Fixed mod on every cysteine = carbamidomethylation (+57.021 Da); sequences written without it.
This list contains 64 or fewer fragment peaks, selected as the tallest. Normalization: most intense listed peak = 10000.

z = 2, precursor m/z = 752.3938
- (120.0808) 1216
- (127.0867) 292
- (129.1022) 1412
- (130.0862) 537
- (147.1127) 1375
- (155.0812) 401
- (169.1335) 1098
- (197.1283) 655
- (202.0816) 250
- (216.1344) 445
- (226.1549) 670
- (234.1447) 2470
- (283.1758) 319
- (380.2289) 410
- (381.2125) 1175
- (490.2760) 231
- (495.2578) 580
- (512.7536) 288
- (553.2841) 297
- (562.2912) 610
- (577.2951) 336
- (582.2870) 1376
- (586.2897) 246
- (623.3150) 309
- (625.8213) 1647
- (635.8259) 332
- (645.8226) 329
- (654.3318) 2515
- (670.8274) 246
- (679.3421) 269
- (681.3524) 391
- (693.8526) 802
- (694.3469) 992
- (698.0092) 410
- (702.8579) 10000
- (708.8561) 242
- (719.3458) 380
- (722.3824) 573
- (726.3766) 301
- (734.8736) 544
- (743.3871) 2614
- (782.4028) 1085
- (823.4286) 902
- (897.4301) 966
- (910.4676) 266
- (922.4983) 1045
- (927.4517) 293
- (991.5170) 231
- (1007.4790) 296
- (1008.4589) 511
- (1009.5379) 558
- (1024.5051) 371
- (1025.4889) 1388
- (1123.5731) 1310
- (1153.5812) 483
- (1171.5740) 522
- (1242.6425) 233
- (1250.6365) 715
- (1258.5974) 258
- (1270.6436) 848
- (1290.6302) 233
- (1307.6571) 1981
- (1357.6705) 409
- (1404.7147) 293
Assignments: 147.1127 (y1 +K); 234.1447 (y2 +S); 381.2125 (y3 +F); 495.2578 (y4 +N); 582.2870 (y5 +S); 681.3524 (y6 +V); 782.4028 (y7 +T); 897.4301 (y8 +D); 1025.4889 (y9 +Q); 1153.5812 (y10 +K); 577.2951 (y10++); 1250.6365 (y11 +P); 625.8213 (y11++); 1307.6571 (y12 +G); 654.3318 (y12++); 1404.7147 (y13 +P); 702.8579 (y13++); 197.1283 (b2 +VP); 722.3824 (b7); 823.4286 (b8 +T); 922.4983 (b9 +V); 1009.5379 (b10 +S); 1123.5731 (b11 +N); 562.2912 (b11++); 1270.6436 (b12 +F); 635.8259 (b12++); 1357.6705 (b13 +S); 679.3421 (b13++); 129.1022 (y1-H2O); 130.0862 (y1-NH3); 216.1344 (y2-H2O); 1007.4790 (y9-H2O); 1008.4589 (y9-NH3); 1290.6302 (y12-NH3); 645.8226 (y12-NH3++); 693.8526 (y13-H2O++); 694.3469 (y13-NH3++); 991.5170 (b10-H2O); 553.2841 (b11-H2O++); 670.8274 (b13-NH3++); 169.1335 (a2); 226.1549 (a3); 1242.6425 (a12); 743.3871 (prec-H2O++); 127.0867 (internal-PG-CO); 155.0812 (internal-PG); 202.0816 (internal-SN); 283.1758 (internal-GPK); 380.2289 (internal-PGPK); 623.3150 (internal-PGPKQD); 120.0808 (F immonium)
First choice: VPGPKQDTVSNFSK - firm, 99%
Mods: none
Chemical formula: C66H106N18O22
Theoretical neutral mass: 1502.7729 Da
Mass error: +0.1 ppm
Matched intensity: 92%
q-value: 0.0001
Species: Homo sapiens
Measured neutral mass: 1502.773 Da
Stretches of unproven order: none

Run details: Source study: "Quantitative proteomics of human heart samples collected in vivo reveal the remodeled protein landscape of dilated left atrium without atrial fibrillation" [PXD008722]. Organism of origin: Homo sapiens. The peptides result from digestion with trypsin. These are HCD spectra acquired on Q Exactive.